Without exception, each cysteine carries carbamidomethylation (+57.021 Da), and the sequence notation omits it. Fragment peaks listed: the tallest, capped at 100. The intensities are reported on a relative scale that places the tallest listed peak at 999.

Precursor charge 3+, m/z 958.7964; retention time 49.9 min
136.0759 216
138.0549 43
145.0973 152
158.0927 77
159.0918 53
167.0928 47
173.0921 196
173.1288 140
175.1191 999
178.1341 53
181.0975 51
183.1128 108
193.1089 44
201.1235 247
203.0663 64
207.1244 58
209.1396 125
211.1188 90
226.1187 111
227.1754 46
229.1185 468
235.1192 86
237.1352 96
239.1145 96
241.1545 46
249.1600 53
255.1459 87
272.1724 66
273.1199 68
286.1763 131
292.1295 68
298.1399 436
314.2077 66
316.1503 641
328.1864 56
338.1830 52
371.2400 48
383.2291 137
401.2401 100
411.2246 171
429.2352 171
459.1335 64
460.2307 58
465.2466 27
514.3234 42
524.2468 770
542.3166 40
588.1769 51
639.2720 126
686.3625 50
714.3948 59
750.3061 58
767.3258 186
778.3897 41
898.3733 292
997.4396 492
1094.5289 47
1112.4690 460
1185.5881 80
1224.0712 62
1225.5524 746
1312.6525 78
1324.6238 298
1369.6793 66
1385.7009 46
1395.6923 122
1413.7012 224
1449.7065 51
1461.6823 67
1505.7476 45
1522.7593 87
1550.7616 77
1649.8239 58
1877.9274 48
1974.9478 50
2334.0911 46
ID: IDSLLENDRQQTHVLDVMQDSFDR
Match confidence: 99%
Mods: none
Calculated monoisotopic mass: 2873.3614 Da
Intensity explained: 76%
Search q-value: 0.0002
Measured neutral mass: 2873.367 Da
Residues whose order the peaks leave open: I1-D2, E6-D8, R9-Q11, S21-D23
Identified fragments: 175.12 y1+; 524.25 y4+; 639.27 y5+; 767.33 y6+; 898.37 y7+; 997.44 y8+; 1112.47 y9+; 1225.55 y10+; 1324.62 y11+; 1461.68 y12+; 1974.95 y16+; 229.12 b2+; 316.15 b3+; 429.24 b4+; 542.32 b5+; 1312.65 b11+; 1413.70 b12+; 1550.76 b13+; 1649.82 b14+; 1877.93 b16+; 158.09 y1-NH3+; 273.12 y2-NH3+; 750.31 y6-NH3+; 298.14 b3-H2O+; 411.22 b4-H2O+; 1395.69 b12-H2O+; 2334.09 b20-NH3+; 201.12 a2+; 401.24 a4+; 514.32 a5+; 1385.70 a12+; 1522.76 a13+; 203.07 int(DS); 209.14 int(HV-CO); 211.12 int(TH-CO); 227.18 int(LL); 237.14 int(HV); 239.11 int(TH); 314.21 int(SLL); 328.19 int(VLD); 338.18 int(THV); 465.25 int(HVLD)

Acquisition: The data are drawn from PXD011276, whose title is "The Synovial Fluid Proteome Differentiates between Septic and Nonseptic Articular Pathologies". This one is from Equus caballus. Conditions of this sample: material: synovial fluid; health: osteochondrosis; extract: ProteoMiner low-abundance protein enrichment, on-bead tryptic digest. Peptides were produced with trypsin as the protease. Acquisition was done on Q Exactive.